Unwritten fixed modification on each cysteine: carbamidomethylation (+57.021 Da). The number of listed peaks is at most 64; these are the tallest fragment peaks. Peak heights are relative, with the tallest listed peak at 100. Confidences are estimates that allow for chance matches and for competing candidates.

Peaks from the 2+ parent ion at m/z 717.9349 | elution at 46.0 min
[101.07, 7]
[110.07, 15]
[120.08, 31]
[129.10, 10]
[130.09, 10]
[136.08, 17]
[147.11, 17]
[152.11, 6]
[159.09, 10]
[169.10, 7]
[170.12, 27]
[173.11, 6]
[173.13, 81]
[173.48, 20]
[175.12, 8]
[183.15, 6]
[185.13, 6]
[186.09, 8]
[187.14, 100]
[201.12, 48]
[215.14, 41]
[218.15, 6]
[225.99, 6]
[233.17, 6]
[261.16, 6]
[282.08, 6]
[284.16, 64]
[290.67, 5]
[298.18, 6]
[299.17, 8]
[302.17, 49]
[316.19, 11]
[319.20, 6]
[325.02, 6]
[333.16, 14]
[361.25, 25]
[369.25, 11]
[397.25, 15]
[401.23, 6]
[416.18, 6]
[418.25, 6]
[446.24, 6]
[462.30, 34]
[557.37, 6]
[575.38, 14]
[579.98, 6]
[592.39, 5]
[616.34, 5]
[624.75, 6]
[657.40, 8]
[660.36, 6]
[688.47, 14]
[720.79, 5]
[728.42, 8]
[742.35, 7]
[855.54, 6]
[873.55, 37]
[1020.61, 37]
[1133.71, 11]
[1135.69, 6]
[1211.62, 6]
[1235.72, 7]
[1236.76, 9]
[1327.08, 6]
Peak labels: Q immonium = 101.07; F immonium = 120.08; y1-H2O = 129.10; y1-NH3 = 130.09; y1 = 147.11; a2 = 173.13; internal GQ = 186.09; internal LT-CO = 187.14; b2 = 201.12; internal LT = 215.14; internal LF-CO = 233.17; internal LF = 261.16; b3-H2O = 284.16; internal TK(hib)-H2O = 298.18; internal GQL = 299.17; b3 = 302.17; internal TK(hib) = 316.19; internal FGQ = 333.16; y2 = 361.25; b4-H2O = 397.25; y3 = 462.30; y4-H2O = 557.37; y4 = 575.38; y5 = 688.47; y7-H2O = 855.54; y7 = 873.55; y8 = 1020.61; y9 = 1133.71
Best match: SLTLFGQLLTK(hib)K [good]
PTMs: hydroxyisobutyrylation on K11
Molecular formula: C67H115N15O19
Calculated mass: 1433.8494 Da
Bond coverage: 9 of 11
From protein: Plexin-A1 (Plxna1, P70206)
Protein positions: 1352-1363
Organism: Mus musculus
Residues whose order the peaks leave open: S1-L2, G6-Q7

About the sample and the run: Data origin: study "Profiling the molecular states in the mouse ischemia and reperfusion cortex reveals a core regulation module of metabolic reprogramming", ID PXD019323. The biological source of the sample is Mus musculus. Enzymatic digestion was performed using trypsin. Instrument: Q Exactive Plus (fragmentation by HCD).